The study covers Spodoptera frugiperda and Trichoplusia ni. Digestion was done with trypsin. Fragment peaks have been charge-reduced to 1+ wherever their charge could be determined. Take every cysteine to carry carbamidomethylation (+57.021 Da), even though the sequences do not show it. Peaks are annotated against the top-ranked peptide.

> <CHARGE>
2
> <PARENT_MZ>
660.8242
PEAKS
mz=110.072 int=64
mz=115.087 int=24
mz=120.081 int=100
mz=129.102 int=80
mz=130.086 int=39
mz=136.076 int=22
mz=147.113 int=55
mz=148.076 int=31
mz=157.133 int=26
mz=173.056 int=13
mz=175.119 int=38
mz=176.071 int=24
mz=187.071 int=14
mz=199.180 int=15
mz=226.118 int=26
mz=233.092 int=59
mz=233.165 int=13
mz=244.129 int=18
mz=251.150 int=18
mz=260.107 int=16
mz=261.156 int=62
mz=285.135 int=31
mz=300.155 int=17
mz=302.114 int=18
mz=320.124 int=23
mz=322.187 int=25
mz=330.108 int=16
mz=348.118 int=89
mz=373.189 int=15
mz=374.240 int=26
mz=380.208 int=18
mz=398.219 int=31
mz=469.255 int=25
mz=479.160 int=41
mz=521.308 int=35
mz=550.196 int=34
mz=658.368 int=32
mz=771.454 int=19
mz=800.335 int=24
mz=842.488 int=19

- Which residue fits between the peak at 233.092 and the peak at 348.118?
  The separation is 115.026, consistent with aspartate (D) at residue mass 115.027.

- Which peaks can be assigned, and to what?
  147.11 y1, 261.16 y2, 374.24 y3, 521.31 y4, 658.37 y5, 771.45 y6, 842.49 y7, 176.07 b1, 233.09 b2, 348.12 b3, 479.16 b4, 550.20 b5, 800.34 b7, 129.10 y1-H2O, 130.09 y1-NH3, 244.13 y2-NH3, 330.11 b3-H2O, 148.08 a1, 320.12 a3, 173.06 int(GD), 251.15 int(LH), 285.14 int(HF), 322.19 int(ALH), 398.22 int(LHF), 469.26 int(ALHF), 110.07 H immonium, 120.08 F immonium

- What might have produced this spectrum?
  {"(+27.99)-FGDMALHFLNK": "probable, 90%"}

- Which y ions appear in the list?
  y1, y2, y3, y4, y5, y6 and y7.